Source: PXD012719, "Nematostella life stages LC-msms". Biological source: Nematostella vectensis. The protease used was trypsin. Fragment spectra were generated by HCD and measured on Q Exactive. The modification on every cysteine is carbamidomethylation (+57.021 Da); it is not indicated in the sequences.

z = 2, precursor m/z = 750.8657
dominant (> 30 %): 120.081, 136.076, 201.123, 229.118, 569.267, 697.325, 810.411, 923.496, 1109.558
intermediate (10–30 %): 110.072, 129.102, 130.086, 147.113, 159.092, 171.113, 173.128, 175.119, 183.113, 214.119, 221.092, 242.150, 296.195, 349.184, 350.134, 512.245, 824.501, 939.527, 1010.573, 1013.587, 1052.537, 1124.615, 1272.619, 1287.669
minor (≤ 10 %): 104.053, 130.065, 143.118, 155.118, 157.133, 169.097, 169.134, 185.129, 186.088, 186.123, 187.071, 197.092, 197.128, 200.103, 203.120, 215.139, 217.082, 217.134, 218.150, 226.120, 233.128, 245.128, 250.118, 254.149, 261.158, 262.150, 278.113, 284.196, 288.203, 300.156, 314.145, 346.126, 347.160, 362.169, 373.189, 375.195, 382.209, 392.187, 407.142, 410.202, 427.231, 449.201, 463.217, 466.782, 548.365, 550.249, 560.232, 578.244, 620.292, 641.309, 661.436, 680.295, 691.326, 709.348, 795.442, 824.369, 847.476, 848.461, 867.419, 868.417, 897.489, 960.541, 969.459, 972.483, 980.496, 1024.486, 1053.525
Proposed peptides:
1. DLYGELLQGYSSR, probable
Elemental formula: C66H101N17O23; Precursor mass error: -5.8 ppm; Matched intensity: 54%; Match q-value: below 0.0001; Taxon: Nematostella vectensis; Neutral mass: 1499.717 Da; Residues whose order the peaks leave open: D1-L2
Fragment assignments: immonium Y (136.076); y1 (175.119); QG internal (186.088); GE internal (187.071); a2 (201.123); YG internal (221.092); b2 (229.118); LQ internal (242.150); y2-17 (245.128); y2 (262.150); GEL internal (300.156); y3 (349.184); YGE internal (350.134); b3 (392.187); b4 (449.201); LYGE internal (463.217); y4 (512.245); a5 (550.249); b5-18 (560.232); y5 (569.267); b5 (578.244); y6-17 (680.295); b6 (691.326); y6 (697.325); y7 (810.411); y8 (923.496); y9 (1052.537); y10 (1109.558); y11 (1272.619)